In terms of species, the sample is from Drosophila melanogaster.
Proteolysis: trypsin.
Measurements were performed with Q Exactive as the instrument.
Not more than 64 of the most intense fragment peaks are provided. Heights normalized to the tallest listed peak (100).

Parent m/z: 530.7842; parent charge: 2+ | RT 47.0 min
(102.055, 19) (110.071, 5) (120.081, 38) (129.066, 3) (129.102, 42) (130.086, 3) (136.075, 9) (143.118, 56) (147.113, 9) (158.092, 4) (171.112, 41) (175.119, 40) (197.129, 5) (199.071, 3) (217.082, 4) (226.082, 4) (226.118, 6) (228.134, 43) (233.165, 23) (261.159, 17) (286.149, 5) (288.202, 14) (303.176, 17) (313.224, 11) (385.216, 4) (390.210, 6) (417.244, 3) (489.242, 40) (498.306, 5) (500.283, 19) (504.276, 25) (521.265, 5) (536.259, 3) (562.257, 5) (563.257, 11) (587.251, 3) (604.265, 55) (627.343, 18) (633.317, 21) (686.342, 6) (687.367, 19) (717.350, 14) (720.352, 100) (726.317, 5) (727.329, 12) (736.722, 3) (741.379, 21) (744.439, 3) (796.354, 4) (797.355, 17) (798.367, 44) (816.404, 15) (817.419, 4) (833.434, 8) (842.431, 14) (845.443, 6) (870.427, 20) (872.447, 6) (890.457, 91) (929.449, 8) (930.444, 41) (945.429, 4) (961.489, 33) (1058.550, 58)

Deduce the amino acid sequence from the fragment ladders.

The 2+ precursor ion, m/z 530.7842, has neutral mass 1059.554 Da.

y ladder (C-terminus first), start = water + proton (19.018):
y1 175.119: +156.101 = R
y2 288.202: +113.083 = L/I
y3 417.244: +129.042 = E
y4 504.276: +87.032 = S
y5 633.317: +129.041 = E
y6 720.352: +87.035 = S
y7 833.434: +113.082 = L/I
y8 890.457: +57.023 = G
y9 961.489: +71.032 = A
From: last y ion; to: whole peptide (MH+); difference: 99.07 = V

b-ion ladder, read starting at the N-terminus, from a single proton (1.007):
b2 171.112: +170.105 = perhaps A + V, or G + L/I (order unknown)
b3 228.134: +57.022 = G

The spectrum matches VAGLSESELR, whose calculated mass is 1059.556 Da. Note that the steps do not separate L from I.

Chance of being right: 0.99
Peak annotations: 175.119 [y1], 288.202 [y2], 417.244 [y3], 504.276 [y4], 633.317 [y5], 720.352 [y6], 833.434 [y7], 890.457 [y8], 961.489 [y9], 171.112 [b2], 228.134 [b3], 158.092 [y1-NH3], 816.404 [y7-NH3], 872.447 [y8-H2O], 143.118 [a2], 129.066 [int AG], 199.071 [int SE-H2O], 217.082 [int SE], 102.055 [immonium E]